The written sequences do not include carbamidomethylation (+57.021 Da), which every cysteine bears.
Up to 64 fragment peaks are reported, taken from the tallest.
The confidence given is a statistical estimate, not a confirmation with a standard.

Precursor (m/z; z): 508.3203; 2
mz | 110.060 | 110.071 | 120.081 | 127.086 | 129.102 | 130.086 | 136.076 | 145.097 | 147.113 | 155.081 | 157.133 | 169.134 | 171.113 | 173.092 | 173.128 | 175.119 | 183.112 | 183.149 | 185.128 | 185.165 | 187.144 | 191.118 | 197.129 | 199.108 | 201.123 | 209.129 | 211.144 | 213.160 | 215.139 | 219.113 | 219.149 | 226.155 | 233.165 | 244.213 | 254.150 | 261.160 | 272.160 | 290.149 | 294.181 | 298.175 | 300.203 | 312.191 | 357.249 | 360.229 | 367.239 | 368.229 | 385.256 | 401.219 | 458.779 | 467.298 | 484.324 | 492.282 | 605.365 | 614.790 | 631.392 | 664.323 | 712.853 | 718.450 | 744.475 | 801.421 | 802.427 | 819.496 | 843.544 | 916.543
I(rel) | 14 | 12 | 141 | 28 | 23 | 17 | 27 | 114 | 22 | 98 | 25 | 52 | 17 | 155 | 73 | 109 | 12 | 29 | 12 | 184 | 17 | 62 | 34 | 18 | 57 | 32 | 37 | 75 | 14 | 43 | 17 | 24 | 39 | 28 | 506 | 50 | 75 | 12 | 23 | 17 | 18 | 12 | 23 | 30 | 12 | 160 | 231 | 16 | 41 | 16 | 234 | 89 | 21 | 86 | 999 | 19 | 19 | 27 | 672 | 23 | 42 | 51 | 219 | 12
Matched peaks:
imm(F) 120.08
a_2 145.10
b_2-H2O 155.08
int(VP-CO) 169.13
b_2 173.09
int(TV-CO) 173.13
y_1 175.12
int(TV-H2O) 183.11
int(PL-CO) 183.15
int(VI-CO) 185.17
int(VP) 197.13
int(TV) 201.12
int(PL) 211.14
int(VI) 213.16
int(IF-CO) 233.17
b_3-H2O 254.15
int(IF) 261.16
b_3 272.16
int(VIF) 360.23
y_3-NH3 368.23
y_3 385.26
y_4-NH3 467.30
y_4 484.32
y_6 744.48
y_7 843.54
Call: ATVIFVPLR (99%)
Modifications: none
Molecular formula: C49H82N12O11
Monoisotopic mass: 1014.6226 Da
Precursor error: +3.4 ppm
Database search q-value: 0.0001
Source protein: 40S ribosomal protein S7 (EHI_140540, B1N3K9)
Protein positions: 58-66
Residues the ladder does not order: A1-T2, I4-F5, P7-L8

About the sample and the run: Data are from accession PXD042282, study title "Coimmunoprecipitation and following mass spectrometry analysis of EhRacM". The sample under study is from Entamoeba histolytica HM-1:IMSS. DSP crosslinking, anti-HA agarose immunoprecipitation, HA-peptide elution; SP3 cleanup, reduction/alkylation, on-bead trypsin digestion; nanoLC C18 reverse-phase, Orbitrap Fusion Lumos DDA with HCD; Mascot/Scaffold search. Conditions of this sample: strain: HM-1:IMSS; material: trophozoites; genotype: empty vector (pEhEx-HA mock); treatment: DSP crosslinking; medium: BIS medium; extract: anti-HA co-immunoprecipitation eluate. The peptides come from proteins digested with trypsin. Measured on Orbitrap Fusion Lumos.